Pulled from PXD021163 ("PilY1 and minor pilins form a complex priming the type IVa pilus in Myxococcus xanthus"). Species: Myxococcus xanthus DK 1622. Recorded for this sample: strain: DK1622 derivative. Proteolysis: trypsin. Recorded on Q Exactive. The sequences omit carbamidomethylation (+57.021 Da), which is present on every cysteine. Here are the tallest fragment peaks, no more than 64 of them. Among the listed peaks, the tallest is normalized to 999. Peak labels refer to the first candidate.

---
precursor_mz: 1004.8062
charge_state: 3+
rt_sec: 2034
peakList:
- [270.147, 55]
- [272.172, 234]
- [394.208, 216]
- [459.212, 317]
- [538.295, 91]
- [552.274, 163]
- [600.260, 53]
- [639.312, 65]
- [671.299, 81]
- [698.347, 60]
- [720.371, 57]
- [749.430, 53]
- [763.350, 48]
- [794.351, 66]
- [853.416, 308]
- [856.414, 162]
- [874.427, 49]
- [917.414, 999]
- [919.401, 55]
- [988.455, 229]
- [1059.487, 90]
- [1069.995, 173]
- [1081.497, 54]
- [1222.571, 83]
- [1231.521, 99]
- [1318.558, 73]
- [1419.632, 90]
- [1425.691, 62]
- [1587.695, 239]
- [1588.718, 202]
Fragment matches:
y2	272.172
y6	763.350
y8	917.414
y8(2+)	459.212
y9	988.455
y10	1059.487
y12	1231.521
y13	1318.558
y14	1419.632
y16	1587.695
y16(2+)	794.351
y22(2+)	1069.995
b11	874.427
b17	1425.691
y8-CH4SO	853.416
b9-H2O	698.347
b11-H2O	856.414
internal-PAT	270.147
internal-PPAQ	394.208
internal-PPAQSA	552.274
Match: SSVAAGGSVASPPAQSAPATSGDAAPGSM(+15.99)EQPR
How sure: probable
Also possible: none
Error: +2.6 ppm
Matched intensity: 82%
Bonds covered: 10 of 32
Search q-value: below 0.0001
Organism: Myxococcus xanthus
Measured neutral mass: 3011.397 Da